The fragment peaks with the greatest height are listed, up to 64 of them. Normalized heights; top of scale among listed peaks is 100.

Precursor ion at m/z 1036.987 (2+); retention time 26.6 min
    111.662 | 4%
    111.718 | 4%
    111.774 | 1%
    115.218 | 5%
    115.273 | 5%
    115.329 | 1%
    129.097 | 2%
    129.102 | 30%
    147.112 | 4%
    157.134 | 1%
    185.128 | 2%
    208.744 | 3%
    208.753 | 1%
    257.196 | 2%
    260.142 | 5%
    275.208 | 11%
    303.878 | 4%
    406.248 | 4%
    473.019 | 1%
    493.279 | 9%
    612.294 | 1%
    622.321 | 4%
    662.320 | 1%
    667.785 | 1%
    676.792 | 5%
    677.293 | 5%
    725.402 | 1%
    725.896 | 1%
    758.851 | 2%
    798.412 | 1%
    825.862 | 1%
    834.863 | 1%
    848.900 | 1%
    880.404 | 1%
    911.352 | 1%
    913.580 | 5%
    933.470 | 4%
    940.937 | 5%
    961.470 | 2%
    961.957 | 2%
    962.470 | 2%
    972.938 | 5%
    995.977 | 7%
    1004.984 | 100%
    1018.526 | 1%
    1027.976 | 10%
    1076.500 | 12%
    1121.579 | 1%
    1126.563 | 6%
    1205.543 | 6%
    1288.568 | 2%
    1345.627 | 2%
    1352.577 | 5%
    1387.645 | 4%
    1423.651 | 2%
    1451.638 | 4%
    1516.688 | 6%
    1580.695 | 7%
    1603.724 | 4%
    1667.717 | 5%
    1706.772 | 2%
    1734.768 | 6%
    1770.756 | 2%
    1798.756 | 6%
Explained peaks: y(1) +K at 147.112 | y(2) +K at 275.208 | y(3) +M at 406.248 | y(4) +S at 493.279 | y(5) +E at 622.321 | y(14)^2+ at 880.404 | b(2) +LA at 185.128 | b(7) at 798.412 | b(8) +Y at 961.470 | b(9) +D at 1076.500 | b(10) +E at 1205.543 | b(11) +M[Oxidation] at 1352.577 | b(11)^2+ at 676.792 | b(12) +V at 1451.638 | b(13) +E at 1580.695 | b(14) +S at 1667.717 | b(15) +M at 1798.756 | y(1)-H2O at 129.102 | y(2)-H2O at 257.196 | y(8)-CH4SO at 933.470 | b(11)-H2O^2+ at 667.785 | b(12)-CH4SO at 1387.645 | b(13)-CH4SO at 1516.688 | b(14)-CH4SO at 1603.724 | b(15)-CH4SO at 1734.768 | a(2) at 157.134 | a(12) at 1423.651 | a(15) at 1770.756 | precursor-CH4SO^2+ at 1004.984 | precursor-H2O^2+ at 1027.976 | b(11)^2+ 13C at 677.293
Ranked matches:
  LAEQAERYDEM[Oxidation]VESMKK	almost certain
Bond coverage: 12 of 16 | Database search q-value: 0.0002 | Protein's organism: Homo sapiens | Measured neutral mass: 2071.959 Da | Order not fixed by the main ion series: L1-A2, Q4-R7

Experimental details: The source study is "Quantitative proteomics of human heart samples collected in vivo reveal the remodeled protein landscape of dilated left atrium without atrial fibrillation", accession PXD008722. The analysed material came from Homo sapiens. Sample details: material: right atrium biopsy; clinical group: mitral valve regurgitation; fraction: 5. Digestion enzyme: trypsin. The fragmentation method was HCD, and the measurements were made on Q Exactive.